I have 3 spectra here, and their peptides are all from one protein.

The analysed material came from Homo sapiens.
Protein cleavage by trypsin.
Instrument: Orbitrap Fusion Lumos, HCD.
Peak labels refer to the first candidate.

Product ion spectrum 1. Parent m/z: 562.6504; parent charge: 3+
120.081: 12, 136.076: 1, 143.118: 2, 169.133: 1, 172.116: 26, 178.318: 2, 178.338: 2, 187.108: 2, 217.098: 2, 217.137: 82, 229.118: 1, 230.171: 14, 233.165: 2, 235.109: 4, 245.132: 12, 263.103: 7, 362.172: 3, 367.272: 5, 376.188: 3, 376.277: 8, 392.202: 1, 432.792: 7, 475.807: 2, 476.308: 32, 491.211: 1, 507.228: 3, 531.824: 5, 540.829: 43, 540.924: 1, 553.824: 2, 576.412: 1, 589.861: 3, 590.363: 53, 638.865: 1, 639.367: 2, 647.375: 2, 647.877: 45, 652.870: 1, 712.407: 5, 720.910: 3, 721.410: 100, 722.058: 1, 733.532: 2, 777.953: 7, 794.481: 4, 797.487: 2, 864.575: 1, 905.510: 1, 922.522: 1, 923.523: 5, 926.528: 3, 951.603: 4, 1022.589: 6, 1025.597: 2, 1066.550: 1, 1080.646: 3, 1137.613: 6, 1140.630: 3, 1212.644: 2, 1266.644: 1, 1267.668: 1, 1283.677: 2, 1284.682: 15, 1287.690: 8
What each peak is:
- 120.08: F immonium
- 217.14: a2
- 229.12: internal-VE
- 230.17: intact tag
- 235.11: internal-FD-CO
- 245.13: b2
- 263.10: internal-FD
- 362.17: internal-FDV
- 367.27: y2²⁺
- 376.19: internal-IFD
- 376.28: y1
- 392.20: b3
- 432.79: y3²⁺
- 476.31: y4²⁺
- 491.21: internal-FDVE
- 507.23: b4
- 531.82: y5-H2O²⁺
- 540.83: y5²⁺
- 590.36: y6²⁺
- 639.37: y7-NH3²⁺
- 647.88: y7²⁺
- 712.41: y8-H2O²⁺
- 721.41: y8²⁺
- 733.53: y2
- 777.95: y9²⁺
- 864.58: y3
- 951.60: y4
- 1080.65: y5
Shortlist: {"MIFDVESMK(+229.16)K(+229.16)": "confident"}

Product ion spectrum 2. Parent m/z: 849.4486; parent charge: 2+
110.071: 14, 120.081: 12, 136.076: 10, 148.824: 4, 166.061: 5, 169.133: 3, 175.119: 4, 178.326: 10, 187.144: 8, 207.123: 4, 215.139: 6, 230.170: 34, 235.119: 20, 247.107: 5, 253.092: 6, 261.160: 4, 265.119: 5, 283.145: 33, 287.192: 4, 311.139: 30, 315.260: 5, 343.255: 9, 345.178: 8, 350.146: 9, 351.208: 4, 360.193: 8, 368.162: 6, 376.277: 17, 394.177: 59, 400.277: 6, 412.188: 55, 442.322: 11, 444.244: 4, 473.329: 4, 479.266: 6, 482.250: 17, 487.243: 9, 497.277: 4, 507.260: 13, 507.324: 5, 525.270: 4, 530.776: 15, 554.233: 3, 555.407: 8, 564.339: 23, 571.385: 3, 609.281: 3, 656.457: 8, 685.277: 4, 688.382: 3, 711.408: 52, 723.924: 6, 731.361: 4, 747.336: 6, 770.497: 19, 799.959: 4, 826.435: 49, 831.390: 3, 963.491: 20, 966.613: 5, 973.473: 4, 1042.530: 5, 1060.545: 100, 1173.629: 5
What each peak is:
- 110.07: H immonium
- 120.08: F immonium
- 136.08: Y immonium
- 187.14: internal-TL-CO
- 207.12: internal-PH-CO
- 215.14: internal-TL
- 230.17: intact tag
- 235.12: internal-PH
- 247.11: internal-YT-H2O
- 253.09: internal-HD
- 265.12: internal-YT
- 283.15: a2
- 311.14: b2
- 350.15: internal-PHD
- 376.28: y1
- 394.18: b3-H2O
- 412.19: b3
- 482.25: y6²⁺
- 497.28: a4
- 507.26: b4-H2O
- 525.27: b4
- 530.78: y7²⁺
- 554.23: internal-PHDFG
- 564.34: y3
- 685.28: internal-PHDFGM
- 711.41: y4
- 826.44: y5
- 963.49: y6
- 1042.53: y7-H2O
- 1060.55: y7
- 1173.63: y8
Shortlist: {"FYTLIPHDFGMK(+229.16)": "confident"}

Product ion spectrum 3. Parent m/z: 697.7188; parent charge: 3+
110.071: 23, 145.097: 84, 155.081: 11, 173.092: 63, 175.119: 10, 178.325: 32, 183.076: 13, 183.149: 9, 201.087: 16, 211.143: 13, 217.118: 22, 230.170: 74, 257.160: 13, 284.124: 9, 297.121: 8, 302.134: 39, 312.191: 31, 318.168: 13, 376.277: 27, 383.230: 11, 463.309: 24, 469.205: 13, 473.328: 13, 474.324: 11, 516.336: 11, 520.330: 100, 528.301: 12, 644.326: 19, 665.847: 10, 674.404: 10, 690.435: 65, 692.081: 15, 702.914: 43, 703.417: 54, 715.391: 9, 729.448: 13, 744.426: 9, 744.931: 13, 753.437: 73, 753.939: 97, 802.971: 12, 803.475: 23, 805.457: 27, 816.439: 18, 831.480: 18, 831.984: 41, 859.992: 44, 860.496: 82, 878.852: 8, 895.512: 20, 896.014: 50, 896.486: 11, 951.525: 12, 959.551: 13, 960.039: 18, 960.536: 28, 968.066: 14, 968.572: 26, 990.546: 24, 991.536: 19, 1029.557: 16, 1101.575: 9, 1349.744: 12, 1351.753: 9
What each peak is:
- 145.10: a2
- 155.08: b2-H2O
- 173.09: b2
- 183.08: internal-AE-H2O
- 201.09: internal-AE
- 230.17: intact tag
- 284.12: b3-H2O
- 302.13: b3
- 376.28: y1
- 463.31: y2
- 469.21: b6-H2O
- 516.34: internal-TGK(+229.16)
- 520.33: y3
- 674.40: y9²⁺
- 690.44: y5
- 702.91: y10²⁺
- 703.42: y10²⁺ 13C
- 744.43: y11-H2O²⁺
- 744.93: y11-NH3²⁺
- 753.44: y11²⁺
- 753.94: y11²⁺ 13C
- 802.97: y12²⁺
- 803.48: y12²⁺ 13C
- 805.46: y6
- 831.48: y13²⁺
- 859.99: y14²⁺
- 860.50: y14²⁺ 13C
- 895.51: y15²⁺
- 951.53: y16-NH3²⁺
- 960.04: y16²⁺
- 960.54: y16²⁺ 13C
- 990.55: y8
Shortlist: {"TAEAGGVTGK(+229.16)GQDGIGSK(+229.16)": "confident"}

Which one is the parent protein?
Poly [ADP-ribose] polymerase 1 (PARP1, P09874).

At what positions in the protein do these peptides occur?
TAEAGGVTGKGQDGIGSK (88-105), MIFDVESMKK (675-684), FYTLIPHDFGMK (736-747).

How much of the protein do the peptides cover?
4% of the sequence (40 out of 1014 residues).